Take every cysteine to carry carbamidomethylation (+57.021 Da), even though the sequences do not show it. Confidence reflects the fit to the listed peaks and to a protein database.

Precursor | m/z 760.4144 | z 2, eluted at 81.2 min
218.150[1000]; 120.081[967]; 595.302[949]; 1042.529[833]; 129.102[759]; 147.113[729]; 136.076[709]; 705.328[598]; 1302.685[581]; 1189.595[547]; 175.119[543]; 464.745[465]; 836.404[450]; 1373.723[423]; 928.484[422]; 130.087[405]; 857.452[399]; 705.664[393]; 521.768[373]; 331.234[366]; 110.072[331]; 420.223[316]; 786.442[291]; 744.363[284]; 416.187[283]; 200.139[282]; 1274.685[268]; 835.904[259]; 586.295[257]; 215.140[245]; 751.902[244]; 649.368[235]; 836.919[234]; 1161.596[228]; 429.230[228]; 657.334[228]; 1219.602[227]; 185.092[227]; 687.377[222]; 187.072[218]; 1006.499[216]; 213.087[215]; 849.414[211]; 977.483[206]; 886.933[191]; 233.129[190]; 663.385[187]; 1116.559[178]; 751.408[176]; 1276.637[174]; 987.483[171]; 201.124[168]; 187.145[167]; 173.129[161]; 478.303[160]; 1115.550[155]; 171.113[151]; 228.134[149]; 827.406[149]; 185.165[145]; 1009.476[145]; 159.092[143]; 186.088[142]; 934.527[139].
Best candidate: SRGDAVASIANFLAK
Estimated confidence: firm
Chemical formula: C66H110N20O21; Theoretical neutral mass: 1518.8154 Da; Error: -0.8 ppm; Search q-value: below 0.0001; Observed mass: 1518.814 Da
Marked peaks:
147.113 y1
218.150 y2
331.234 y3
478.303 y4
663.385 y6
934.527 y9
416.187 b4
586.295 b6
657.334 b7
744.363 b8
857.452 b9
429.230 b9++
928.484 b10
464.745 b10++
1042.529 b11
521.768 b11++
1189.595 b12
595.302 b12++
1302.685 b13
1373.723 b14
129.102 y1-H2O
130.087 y1-NH3
200.139 y2-H2O
201.124 y2-NH3
420.223 b9-H2O++
1161.596 a12
1274.685 a13
751.408 p-H2O++
751.902 p-NH3++
171.113 int(AV)
186.088 int(AN)
187.072 int(DA)
120.081 imm(F)

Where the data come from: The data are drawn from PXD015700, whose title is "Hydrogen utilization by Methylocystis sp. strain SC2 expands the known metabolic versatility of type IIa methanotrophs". The sample was prepared from Methylocystis hydrogenophila. Cell pellets lysed by sonication in 2% sodium deoxycholate with TCEP at 95 °C, alkylated with iodoacetamide, digested with LysC and trypsin, SDC removed with TFA, C18 desalted; label-free LC-MS/MS on Q Exactive. The sample: strain: SC2; material: cells. The proteins had been digested by trypsin. Spectra were acquired on Q Exactive.